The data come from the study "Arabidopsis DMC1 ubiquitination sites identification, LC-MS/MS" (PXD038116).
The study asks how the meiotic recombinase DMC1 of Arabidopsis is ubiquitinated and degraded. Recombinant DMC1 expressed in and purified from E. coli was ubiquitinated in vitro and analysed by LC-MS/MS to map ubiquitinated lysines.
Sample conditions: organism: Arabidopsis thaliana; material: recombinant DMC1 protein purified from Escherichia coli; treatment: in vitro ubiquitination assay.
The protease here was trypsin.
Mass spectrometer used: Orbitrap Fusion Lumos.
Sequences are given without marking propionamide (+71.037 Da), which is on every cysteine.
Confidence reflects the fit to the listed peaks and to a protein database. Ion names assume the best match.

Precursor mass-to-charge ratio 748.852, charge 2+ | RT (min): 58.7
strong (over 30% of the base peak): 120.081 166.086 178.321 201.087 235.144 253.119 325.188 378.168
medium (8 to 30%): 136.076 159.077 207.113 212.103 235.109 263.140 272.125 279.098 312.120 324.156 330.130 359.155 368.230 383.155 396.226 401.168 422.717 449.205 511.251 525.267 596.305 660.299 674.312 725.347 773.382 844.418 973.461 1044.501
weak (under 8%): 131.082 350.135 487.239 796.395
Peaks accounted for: y1 +F at 166.086, y2 +S at 253.119, y3 +A at 324.156, b2 +VY at 263.140, b3 +D at 378.168, b4 +A at 449.205, b6 +PN at 660.299, b7 +L at 773.382, b8 +A at 844.418, b9 +E at 973.461, b10 +A at 1044.501, y2-H2O at 235.109, a2 at 235.144, internal AS-CO at 131.082, internal AS at 159.077, internal AE at 201.087, internal PN at 212.103, internal AEA at 272.125, internal YD at 279.098, internal EAE-H2O at 312.120, internal PNL at 325.188, internal EAE at 330.130, internal YDA at 350.135, internal AEAS at 359.155, internal APNL at 396.226, internal AEAE at 401.168, internal PNLAE at 525.267, internal PNLAEA at 596.305, imm. F at 120.081, imm. Y at 136.076
Top candidate: VYDAPNLAEAEASF
Probability correct: 99%
PTMs: none | Calculated monoisotopic mass: 1495.6831 Da | Share of listed intensity explained: 83% | Bonds covered: 11 of 13 | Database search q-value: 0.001 | Observed mass: 1495.689 Da | Order taken from the database: V1-Y2, P5-N6